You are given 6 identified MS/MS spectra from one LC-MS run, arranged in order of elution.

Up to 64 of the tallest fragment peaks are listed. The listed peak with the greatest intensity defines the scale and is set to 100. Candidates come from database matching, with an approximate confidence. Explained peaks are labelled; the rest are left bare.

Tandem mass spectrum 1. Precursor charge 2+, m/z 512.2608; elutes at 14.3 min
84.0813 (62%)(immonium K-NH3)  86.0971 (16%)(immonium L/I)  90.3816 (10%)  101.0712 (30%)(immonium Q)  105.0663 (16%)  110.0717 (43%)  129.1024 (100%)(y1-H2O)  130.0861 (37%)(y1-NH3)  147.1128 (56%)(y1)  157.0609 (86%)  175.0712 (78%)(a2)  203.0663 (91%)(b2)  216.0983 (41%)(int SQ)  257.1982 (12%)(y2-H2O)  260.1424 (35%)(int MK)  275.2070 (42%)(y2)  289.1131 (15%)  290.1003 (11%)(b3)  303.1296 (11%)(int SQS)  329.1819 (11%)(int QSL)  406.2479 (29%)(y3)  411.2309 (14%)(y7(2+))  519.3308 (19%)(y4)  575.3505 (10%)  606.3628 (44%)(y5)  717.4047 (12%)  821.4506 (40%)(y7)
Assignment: SDSQSLMKK
Conf.: firm, 99%
Not ruled out: -
Explained intensity: 80% | Protein: Arginine kinase (DPMN_045310, A0A9D4I1A3)

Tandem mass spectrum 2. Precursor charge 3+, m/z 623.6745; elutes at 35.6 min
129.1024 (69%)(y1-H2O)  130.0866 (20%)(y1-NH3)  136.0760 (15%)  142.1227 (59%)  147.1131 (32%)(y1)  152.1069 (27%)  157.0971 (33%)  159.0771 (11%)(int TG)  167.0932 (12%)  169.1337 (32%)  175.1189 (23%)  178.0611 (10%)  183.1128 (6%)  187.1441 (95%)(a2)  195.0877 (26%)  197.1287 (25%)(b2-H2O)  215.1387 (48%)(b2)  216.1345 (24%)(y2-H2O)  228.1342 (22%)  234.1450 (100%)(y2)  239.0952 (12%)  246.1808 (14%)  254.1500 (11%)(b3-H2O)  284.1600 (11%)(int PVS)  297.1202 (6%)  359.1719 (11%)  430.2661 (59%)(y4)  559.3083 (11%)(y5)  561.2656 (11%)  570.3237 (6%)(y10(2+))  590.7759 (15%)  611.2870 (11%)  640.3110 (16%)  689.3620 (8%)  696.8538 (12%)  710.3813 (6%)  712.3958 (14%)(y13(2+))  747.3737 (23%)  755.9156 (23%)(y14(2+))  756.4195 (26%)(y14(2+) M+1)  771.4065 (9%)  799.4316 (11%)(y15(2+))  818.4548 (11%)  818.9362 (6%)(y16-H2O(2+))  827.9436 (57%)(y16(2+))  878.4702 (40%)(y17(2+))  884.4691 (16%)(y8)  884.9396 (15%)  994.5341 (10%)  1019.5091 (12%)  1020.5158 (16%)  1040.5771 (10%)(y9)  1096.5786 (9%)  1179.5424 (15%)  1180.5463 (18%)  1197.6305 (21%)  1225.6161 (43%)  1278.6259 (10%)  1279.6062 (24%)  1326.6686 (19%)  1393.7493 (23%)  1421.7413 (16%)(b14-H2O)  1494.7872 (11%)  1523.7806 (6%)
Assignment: LTGSSGQVVRPVEEPVSK
Conf.: firm, 99%
Not ruled out: -
Explained intensity: 52%
Looks chimeric with: VGAFTIVC(cam)SDKKEQER, charge 3, m/z 622.98; its peaks: b2 157.0971, y1 175.1189, b3 228.1342, y4 561.2656, y5 689.3620, y8 1019.5091, y9 1179.5424

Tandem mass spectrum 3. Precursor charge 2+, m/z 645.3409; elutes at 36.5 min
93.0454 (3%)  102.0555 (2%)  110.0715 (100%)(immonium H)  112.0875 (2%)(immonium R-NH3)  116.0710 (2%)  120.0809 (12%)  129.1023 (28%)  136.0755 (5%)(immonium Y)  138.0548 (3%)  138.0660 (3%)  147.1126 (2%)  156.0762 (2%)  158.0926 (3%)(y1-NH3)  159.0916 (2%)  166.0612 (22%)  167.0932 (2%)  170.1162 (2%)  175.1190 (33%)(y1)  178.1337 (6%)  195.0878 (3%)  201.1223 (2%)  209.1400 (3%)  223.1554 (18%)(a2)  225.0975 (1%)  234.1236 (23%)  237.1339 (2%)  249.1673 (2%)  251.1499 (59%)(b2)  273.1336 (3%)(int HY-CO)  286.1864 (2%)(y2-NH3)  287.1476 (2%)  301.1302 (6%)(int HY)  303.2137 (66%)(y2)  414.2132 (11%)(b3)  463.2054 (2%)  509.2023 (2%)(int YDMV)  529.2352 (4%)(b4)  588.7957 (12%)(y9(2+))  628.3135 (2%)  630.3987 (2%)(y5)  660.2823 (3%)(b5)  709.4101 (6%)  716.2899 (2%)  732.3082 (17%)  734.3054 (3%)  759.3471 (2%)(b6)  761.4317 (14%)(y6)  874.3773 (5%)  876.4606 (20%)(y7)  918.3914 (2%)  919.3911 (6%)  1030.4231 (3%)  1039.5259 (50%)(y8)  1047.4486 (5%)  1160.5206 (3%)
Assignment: LHYDMVIDKR
Conf.: good, 90%
Not ruled out: -
Explained intensity: 70% | Protein: Metalloendopeptidase (DPMN_149958, A0A9D4FCS7)

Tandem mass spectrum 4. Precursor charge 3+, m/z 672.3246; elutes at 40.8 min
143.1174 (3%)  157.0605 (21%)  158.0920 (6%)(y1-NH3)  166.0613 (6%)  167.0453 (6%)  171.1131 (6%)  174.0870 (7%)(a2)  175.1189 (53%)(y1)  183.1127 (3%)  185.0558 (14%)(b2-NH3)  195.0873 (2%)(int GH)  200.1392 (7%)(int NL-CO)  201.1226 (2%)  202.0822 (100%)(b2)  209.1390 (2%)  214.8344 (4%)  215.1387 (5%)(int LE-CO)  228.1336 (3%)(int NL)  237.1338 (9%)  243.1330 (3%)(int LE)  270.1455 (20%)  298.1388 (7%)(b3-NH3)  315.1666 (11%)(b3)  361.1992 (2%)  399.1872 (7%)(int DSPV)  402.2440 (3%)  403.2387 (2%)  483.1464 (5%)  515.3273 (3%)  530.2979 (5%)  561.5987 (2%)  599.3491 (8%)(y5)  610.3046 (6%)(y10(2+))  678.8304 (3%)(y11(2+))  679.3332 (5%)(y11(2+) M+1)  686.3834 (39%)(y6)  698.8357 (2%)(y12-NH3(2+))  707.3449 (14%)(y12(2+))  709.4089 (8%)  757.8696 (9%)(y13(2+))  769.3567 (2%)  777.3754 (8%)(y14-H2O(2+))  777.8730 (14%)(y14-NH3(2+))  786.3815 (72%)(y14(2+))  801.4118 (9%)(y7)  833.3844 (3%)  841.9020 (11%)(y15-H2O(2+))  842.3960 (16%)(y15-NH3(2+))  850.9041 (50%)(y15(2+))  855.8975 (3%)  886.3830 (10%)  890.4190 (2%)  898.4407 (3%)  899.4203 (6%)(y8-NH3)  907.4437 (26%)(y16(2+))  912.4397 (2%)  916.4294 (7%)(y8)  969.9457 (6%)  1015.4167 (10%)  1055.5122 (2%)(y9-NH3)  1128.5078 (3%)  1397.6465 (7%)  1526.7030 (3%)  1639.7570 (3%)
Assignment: SNLEGTGHFRDDSPVLDR
Conf.: firm, 99%
Not ruled out: -
Explained intensity: 76% | Protein: NTR domain-containing protein (DPMN_128611, A0A9D4JWL6)

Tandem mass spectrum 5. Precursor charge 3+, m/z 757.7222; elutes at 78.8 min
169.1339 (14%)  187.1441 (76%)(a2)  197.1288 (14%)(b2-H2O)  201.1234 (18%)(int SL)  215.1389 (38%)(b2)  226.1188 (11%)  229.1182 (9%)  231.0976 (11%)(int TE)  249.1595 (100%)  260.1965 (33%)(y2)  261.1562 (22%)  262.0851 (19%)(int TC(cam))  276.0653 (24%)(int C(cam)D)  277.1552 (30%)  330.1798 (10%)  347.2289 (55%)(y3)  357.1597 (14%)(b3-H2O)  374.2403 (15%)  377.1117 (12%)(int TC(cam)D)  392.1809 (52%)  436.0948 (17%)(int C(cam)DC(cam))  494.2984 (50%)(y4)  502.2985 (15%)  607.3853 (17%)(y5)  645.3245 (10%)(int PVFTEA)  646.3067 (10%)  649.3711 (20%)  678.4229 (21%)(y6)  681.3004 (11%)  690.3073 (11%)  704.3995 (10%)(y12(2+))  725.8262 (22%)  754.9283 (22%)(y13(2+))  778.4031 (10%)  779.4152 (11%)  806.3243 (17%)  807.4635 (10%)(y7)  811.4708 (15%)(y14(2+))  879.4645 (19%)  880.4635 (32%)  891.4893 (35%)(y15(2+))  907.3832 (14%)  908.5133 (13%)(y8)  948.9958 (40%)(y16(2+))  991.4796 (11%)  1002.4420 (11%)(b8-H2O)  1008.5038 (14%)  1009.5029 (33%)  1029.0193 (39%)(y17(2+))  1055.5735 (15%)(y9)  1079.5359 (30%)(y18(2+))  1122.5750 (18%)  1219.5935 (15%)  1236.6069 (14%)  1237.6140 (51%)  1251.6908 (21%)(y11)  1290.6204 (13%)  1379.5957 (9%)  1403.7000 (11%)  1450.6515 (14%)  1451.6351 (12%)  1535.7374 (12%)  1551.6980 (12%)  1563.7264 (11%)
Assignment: ITC(cam)DC(cam)ITRPVFTEAIFSLK
Conf.: firm, 99%
Not ruled out: -
Explained intensity: 50% | Protein: Uncharacterized protein (DPMN_105037, A0A9D4HGB3)

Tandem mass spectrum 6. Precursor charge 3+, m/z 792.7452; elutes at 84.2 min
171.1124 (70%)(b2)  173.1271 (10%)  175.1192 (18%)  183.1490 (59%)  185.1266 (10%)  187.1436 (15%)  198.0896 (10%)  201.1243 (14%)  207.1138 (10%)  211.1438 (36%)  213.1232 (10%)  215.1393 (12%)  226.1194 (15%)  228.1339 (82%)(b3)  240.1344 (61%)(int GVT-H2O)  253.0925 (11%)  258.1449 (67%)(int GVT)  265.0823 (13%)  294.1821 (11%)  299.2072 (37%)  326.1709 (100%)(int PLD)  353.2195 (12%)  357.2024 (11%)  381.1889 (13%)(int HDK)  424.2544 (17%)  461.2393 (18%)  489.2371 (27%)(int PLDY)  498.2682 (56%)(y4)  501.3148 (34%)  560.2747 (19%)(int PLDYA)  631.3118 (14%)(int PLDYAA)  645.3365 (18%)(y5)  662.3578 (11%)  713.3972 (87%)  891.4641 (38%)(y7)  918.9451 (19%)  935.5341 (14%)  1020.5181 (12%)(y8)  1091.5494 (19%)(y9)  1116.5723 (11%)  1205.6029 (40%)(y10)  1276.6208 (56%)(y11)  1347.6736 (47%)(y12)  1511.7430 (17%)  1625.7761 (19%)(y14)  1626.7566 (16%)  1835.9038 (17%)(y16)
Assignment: AVGVTLPLDYAANAEVFFHDKV
Conf.: firm, 99%
Not ruled out: -
Explained intensity: 58% | Protein: N-acetyl-D-glucosamine kinase (DPMN_166850, A0A9D4F3B6)

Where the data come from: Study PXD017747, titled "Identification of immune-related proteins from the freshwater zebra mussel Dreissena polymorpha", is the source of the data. The sample was obtained from Dreissena polymorpha. For digestion, trypsin was used. Acquired on Q Exactive HF.